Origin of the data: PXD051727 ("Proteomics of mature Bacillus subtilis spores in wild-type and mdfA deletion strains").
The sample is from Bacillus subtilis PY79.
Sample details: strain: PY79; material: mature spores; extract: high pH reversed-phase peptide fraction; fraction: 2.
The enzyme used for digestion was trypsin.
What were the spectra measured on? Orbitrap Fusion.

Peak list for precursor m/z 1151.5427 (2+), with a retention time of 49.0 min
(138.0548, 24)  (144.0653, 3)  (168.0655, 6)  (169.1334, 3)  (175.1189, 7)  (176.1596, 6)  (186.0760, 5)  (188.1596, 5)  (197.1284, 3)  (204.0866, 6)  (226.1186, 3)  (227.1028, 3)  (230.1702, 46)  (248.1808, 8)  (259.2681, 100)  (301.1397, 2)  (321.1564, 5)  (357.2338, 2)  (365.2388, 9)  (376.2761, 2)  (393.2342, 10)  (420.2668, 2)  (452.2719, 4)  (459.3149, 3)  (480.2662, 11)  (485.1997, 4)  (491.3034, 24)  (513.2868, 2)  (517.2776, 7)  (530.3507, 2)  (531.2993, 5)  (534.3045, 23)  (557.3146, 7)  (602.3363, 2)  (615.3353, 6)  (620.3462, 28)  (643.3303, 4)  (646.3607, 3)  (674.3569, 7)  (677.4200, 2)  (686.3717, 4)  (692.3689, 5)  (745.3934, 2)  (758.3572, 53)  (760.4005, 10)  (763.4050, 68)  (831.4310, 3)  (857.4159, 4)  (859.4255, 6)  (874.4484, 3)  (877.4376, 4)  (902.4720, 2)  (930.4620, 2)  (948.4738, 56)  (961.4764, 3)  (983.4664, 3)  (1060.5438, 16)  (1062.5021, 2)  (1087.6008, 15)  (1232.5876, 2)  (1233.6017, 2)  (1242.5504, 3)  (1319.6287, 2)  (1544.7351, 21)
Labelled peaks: 758.3572: b4; 230.1702: tag ion; 534.3045: y4; 1544.7351: y14; 1060.5438: y9; 480.2662: b2; 393.2342: b1; 760.4005: y6; 365.2388: a1; 517.2776: y4-NH3; 175.1189: y1; 615.3353: a3; 321.1564: y2-NH3; 485.1997: internal PQSGD; 643.3303: b3; 452.2719: a2; 857.4159: y7-NH3; 961.4764: y8; 1242.5504: b9; 983.4664: b6; 874.4484: y7; 1319.6287: y12; 1233.6017: y11 isotope; 1232.5876: y11
Assignment: [+229.1629]-YSYDPQSGDVSNPEPVYR
Confidence in the match: 0.99
Mods: a TMT 6/10/11-plex tag on the N-terminus
Formula: C99[13C]4H149N24[15N]O35
Calculated monoisotopic mass: 2301.0752 Da
Share of listed intensity explained: 37%
Bond coverage: 12 of 17
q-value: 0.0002